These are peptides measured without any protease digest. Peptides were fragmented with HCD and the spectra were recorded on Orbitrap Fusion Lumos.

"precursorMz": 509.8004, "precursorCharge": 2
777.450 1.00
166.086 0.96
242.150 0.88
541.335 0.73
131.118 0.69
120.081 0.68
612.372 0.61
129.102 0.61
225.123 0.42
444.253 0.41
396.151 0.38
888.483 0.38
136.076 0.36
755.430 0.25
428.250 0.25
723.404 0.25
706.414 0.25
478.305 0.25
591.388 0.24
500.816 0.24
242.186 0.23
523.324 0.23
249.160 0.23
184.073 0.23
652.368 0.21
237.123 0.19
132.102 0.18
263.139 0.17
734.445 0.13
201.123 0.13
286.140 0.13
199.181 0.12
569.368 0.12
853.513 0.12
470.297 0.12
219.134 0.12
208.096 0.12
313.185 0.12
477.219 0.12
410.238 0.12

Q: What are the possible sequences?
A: LQADLKLAF
Estimated confidence: secure

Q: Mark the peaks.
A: 166.086 [y1], 237.123 [y2], 478.305 [y4], 591.388 [y5], 706.414 [y6], 777.450 [y7], 242.150 [b2], 313.185 [b3], 853.513 [b8], 888.483 [y8-NH3], 444.253 [y8-H2O++], 225.123 [b2-NH3], 652.368 [b6-NH3], 242.186 [int LK], 428.250 [int ADLK], 470.297 [int DLKL], 120.081 [immonium F]

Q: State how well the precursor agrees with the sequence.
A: Theoretical m/z = 509.8002, thus error = +0.4 ppm.

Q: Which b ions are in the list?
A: b2, b3 and b8.